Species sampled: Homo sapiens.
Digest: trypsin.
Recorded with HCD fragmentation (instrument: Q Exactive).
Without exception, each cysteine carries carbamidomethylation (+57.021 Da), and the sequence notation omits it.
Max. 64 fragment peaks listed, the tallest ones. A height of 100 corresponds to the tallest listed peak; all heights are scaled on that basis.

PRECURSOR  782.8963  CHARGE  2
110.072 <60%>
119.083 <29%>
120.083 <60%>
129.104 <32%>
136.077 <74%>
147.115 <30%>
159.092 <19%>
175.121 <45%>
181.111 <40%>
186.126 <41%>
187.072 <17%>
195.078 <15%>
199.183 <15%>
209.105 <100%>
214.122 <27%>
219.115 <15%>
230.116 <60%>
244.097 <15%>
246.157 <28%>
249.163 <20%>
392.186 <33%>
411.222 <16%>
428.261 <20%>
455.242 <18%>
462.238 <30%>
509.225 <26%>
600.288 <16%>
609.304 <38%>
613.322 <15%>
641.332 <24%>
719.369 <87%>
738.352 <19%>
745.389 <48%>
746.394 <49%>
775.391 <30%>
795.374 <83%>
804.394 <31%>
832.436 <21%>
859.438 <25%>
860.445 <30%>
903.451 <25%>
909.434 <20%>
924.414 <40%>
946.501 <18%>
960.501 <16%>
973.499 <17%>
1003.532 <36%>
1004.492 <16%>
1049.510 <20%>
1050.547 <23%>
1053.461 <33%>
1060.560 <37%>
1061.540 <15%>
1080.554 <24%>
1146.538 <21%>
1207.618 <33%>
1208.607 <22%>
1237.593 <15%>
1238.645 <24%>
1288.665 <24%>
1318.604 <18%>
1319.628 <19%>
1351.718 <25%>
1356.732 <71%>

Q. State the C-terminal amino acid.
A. Lysine, i.e. K.

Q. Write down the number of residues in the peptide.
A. The peptide has 14 residues.

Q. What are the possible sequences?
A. TQQGFGNLPICMAK
Confidence: confident

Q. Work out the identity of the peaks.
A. imm(F) = 120.08; y1-H2O = 129.10; y1 = 147.12; b2 = 230.12; y4 = 509.23; y6 = 719.37; y7 = 832.44; y8 = 946.50; y9 = 1003.53; y11 = 1207.62

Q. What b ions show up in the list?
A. b2.

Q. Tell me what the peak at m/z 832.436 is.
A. At m/z 832.436: y7, corresponding to the last 7 residues (LPICMAK), charge 1+.

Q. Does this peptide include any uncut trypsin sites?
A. None present.